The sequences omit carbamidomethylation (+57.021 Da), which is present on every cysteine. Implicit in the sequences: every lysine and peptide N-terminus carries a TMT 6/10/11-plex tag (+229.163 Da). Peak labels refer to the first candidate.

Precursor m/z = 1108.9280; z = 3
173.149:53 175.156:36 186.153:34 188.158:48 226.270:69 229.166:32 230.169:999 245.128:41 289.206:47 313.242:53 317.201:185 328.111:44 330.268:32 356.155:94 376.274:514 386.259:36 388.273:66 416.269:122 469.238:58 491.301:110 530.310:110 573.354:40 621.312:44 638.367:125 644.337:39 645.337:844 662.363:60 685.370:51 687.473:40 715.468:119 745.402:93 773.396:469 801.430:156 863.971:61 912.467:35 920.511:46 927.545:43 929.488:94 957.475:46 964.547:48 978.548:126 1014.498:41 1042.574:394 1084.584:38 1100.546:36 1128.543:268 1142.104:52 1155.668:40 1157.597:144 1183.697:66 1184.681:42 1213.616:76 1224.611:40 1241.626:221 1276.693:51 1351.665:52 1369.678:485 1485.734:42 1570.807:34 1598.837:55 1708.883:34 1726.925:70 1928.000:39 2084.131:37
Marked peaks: 376.274 y1 +K, 491.301 y2 +D, 638.367 y3 +F, 801.430 y4 +Y, 929.488 y5 +Q, 1042.574 y6 +I, 1157.597 y7 +D, 1369.678 y9 +PD, 1726.925 y10 +K, 863.971 y10++, 920.511 y11++ +L, 2084.131 y13 +PF, 1276.693 y18++, 317.201 b1 +S, 416.269 b2 +V, 530.310 b3 +N, 645.337 b4 +D, 773.396 b5 +Q, 957.475 b7 +PS, 1014.498 b8 +G, 1128.543 b9 +N, 1241.626 b10 +L, 1485.734 b12 +PF, 1598.837 b13 +L, 978.548 b14++ +K, 1084.584 b16++ +PD, 1142.104 b17++ +D, 912.467 y5-NH3, 1351.665 y9-H2O, 1224.611 b10-NH3, 289.206 a1, 388.273 a2, 745.402 a5, 1100.546 a9, 245.128 int(PF), 328.111 int(PDD), 356.155 int(PSGN), 469.238 int(PSGNL), 685.370 int(KPDD), 715.468 int(PFLK), 927.545 int(PFLKPD), 230.169 cleaved tag
Top candidate: SVNDQPSGNLPFLKPDDIQYFDK
Assignment confidence: firm
Modifications: only the fixed ones; Formula: C143[13C]12H237N32[15N]3O45; Bond coverage: 19 of 22; Taxon: Homo sapiens; Observed mass: 3323.762 Da; Residues whose order the peaks leave open: P6-S7, P11-F12, P15-D16

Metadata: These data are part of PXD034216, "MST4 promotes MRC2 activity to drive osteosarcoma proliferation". Source species: Homo sapiens. Conditions of this sample: strain: SaOS-2; material: osteosarcoma cells; tmt mix: MST4 overexpression and empty vector control, three replicates each. Proteins were subjected to digestion with trypsin. For these measurements the instrument was Orbitrap Fusion and fragmentation was done by HCD.